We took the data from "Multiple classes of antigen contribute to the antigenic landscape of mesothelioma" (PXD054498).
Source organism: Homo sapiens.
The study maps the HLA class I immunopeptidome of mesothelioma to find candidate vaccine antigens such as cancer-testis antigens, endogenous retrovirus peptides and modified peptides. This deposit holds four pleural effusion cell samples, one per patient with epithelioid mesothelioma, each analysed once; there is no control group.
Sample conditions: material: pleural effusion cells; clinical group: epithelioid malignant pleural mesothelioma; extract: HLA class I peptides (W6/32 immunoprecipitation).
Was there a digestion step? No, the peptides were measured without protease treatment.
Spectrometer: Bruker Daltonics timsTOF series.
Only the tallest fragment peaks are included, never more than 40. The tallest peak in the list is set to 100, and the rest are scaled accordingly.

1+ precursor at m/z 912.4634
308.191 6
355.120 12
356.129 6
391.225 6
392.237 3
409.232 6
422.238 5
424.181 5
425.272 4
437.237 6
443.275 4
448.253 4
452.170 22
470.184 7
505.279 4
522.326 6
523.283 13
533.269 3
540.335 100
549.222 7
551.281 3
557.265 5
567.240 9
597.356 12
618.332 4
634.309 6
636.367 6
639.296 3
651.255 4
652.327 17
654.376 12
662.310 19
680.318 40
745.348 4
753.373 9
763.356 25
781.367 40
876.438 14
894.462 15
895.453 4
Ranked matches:
* EEGGPPLTL, 0.99
Elemental formula: C40H65N9O15; Calculated mass: 911.4600 Da; Precursor error: -4.3 ppm; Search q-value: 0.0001; Source protein: Folylpolyglutamate synthase, mitochondrial (FPGS, Q05932); Residues: 287-295; Measured neutral mass: 911.456 Da; Residues whose order the peaks leave open: none
Annotation:
internal PPL: 308.191
b4-H2O: 355.120
b4-H2O isotope: 356.129
y4-H2O: 425.272
b5-H2O: 452.170
b5: 470.184
y5-H2O: 522.326
y5: 540.335
b6-H2O: 549.222
b6: 567.240
y6: 597.356
y7-H2O: 636.367
a7: 652.327
y7: 654.376
b7-H2O: 662.310
b7: 680.318
a8: 753.373
b8-H2O: 763.356
b8: 781.367